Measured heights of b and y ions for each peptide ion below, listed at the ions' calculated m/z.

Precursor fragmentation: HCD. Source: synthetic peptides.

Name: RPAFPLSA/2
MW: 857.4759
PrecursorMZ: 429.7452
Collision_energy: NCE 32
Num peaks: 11
177.0870 400 y2+
236.6370 10 b4++
254.1611 30 b2+
285.1634 70 b5++
325.1983 90 b3+
385.2214 20 b7++
387.2238 20 y4+
472.2667 999 b4+
569.3195 40 b5+
682.4035 370 b6+
769.4355 50 b7+

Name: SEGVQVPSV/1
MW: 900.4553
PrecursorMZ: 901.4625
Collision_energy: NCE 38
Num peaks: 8
205.1183 110 y2+
217.0819 460 b2+
274.1034 999 b3+
302.1711 450 y3+
373.1718 400 b4+
401.2395 50 y4+
501.2303 120 b5+
600.2988 20 b6+

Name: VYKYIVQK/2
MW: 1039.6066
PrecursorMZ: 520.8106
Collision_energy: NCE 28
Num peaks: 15
147.1128 390 y1+
263.1390 150 b2+
275.1714 140 y2+
374.2398 140 y3+
389.7447 340 y6++
391.2340 40 b3+
471.2764 549 y7++
487.3239 130 y4+
554.2973 80 b4+
650.3872 789 y5+
667.3813 110 b5+
766.4498 100 b6+
778.4822 999 y6+
894.5084 60 b7+
941.5455 280 y7+

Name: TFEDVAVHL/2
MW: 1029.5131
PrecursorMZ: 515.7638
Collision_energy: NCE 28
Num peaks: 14
132.1019 160 y1+
249.1234 509 b2+
269.1608 619 y2+
327.1845 20 y6++
368.2292 110 y3+
378.1660 60 b3+
439.2664 210 y4+
465.2400 70 y8++
493.1929 50 b4+
538.3348 170 y5+
653.3617 410 y6+
663.2985 10 b6+
782.4043 999 y7+
929.4727 80 y8+

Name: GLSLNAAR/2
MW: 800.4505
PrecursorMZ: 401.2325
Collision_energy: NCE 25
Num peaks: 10
171.1128 400 b2+
175.1190 40 y1+
246.1561 40 y2+
258.1448 140 b3+
272.6637 10 y5++
316.1797 40 y6++
317.1932 90 y3+
431.2361 549 y4+
544.3202 220 y5+
631.3522 999 y6+